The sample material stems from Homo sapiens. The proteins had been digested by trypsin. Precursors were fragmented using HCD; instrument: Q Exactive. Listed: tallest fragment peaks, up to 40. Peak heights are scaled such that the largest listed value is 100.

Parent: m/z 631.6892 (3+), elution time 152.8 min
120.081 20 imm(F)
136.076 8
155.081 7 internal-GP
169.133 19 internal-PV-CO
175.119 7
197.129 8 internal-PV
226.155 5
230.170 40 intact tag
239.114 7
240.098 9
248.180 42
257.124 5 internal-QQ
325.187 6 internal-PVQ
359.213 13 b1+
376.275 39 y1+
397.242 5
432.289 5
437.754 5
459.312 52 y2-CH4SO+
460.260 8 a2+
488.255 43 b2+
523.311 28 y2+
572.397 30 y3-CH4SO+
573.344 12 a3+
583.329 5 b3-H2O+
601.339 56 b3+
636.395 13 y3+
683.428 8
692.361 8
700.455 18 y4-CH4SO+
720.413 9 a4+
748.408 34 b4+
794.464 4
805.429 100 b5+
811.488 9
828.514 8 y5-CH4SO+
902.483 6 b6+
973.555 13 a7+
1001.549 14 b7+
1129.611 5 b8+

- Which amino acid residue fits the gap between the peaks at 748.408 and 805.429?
  That is a gap of 57.021, so it matches glycine (G) (residue mass 57.021).

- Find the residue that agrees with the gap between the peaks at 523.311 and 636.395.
  Spacing 113.084 -> leucine or isoleucine (L/I), residue mass 113.084.

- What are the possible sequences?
  - [TMT6plex]-EEIFGPVQQIM[Oxidation]K[TMT6plex]: firm

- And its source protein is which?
  Aldehyde dehydrogenase 1A1 (ALDH1A1, P00352), residues 399 to 410.

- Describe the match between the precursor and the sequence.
  Since the calculated m/z is 631.6900, the error works out to -1.3 ppm.

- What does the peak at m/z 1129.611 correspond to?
  Ion: b8+. m/z: 1129.611. Corresponds to the first 8 residues (EEIFGPVQ), charge 1+.

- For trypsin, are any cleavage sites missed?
  No site was missed.